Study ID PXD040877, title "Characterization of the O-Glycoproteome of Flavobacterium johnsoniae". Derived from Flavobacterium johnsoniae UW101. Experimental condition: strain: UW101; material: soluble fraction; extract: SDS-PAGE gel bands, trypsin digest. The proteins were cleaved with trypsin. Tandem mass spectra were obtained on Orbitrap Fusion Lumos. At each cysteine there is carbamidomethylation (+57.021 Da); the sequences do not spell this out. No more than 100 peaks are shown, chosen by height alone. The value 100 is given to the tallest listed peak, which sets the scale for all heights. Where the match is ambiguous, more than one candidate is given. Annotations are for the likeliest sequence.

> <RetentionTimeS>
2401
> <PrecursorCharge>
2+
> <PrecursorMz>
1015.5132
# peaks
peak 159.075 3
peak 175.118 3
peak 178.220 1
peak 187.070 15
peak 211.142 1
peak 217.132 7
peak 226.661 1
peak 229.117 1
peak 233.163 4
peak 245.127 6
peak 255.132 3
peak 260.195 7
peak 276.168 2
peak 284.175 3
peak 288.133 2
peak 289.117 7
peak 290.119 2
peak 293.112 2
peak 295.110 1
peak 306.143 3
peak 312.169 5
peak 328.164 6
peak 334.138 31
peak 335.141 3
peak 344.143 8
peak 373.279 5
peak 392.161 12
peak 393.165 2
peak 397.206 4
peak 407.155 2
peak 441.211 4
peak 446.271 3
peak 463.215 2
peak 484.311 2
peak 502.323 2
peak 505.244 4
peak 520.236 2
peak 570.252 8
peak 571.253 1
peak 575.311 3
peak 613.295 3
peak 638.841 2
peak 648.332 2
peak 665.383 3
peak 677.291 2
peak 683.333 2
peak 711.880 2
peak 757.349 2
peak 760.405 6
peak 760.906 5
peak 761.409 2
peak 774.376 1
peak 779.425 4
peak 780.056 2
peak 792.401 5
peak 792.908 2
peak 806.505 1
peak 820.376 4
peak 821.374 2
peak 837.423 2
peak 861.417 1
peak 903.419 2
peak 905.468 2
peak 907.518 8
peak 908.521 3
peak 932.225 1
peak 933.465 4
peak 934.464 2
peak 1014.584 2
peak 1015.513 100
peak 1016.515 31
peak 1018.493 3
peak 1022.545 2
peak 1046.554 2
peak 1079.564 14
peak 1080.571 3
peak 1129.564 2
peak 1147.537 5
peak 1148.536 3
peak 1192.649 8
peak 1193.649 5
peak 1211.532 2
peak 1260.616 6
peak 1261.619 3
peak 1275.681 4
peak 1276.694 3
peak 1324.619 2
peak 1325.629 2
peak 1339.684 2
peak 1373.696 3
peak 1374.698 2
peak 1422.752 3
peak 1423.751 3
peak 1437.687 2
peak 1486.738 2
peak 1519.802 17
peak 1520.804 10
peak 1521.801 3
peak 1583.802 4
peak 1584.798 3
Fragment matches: 159.075 = a2; 187.070 = b2; 260.195 = y2; 306.143 = a3; 334.138 = b3; 335.141 = b3 13C; 373.279 = y3; 392.161 = internal PFM(ox); 393.165 = internal PFM(ox) 13C; 407.155 = internal NYE; 484.311 = y4-H2O; 502.323 = y4; 505.244 = internal LPFM(ox); 520.236 = internal NYEL; 665.383 = y5; 677.291 = internal PFM(ox)IGD; 760.405 = y13-CH4SO 2+; 760.906 = y13-CH4SO 2+ 13C; 761.409 = y13-CH4SO 2+ 13C2; 774.376 = b7-CH4SO; 779.425 = y6; 792.401 = y13 2+; 792.908 = y13 2+ 13C; 907.518 = y7; 908.521 = y7 13C; 1015.513 = precursor 2+; 1022.545 = y8; 1079.564 = y9; 1080.571 = y9 13C; 1192.649 = y10; 1193.649 = y10 13C; 1275.681 = y11-CH4SO; 1276.694 = y11-CH4SO 13C; 1339.684 = y11; 1422.752 = y12-CH4SO; 1423.751 = y12-CH4SO 13C; 1519.802 = y13-CH4SO; 1520.804 = y13-CH4SO 13C; 1521.801 = y13-CH4SO 13C2; 1583.802 = y13; 1584.798 = y13 13C
Peptide call: GEFLPFM(ox)IGDKNYELLK
Reliability: 50%
Not ruled out: GEFIPFM(ox)IGDKNYELLK, 50%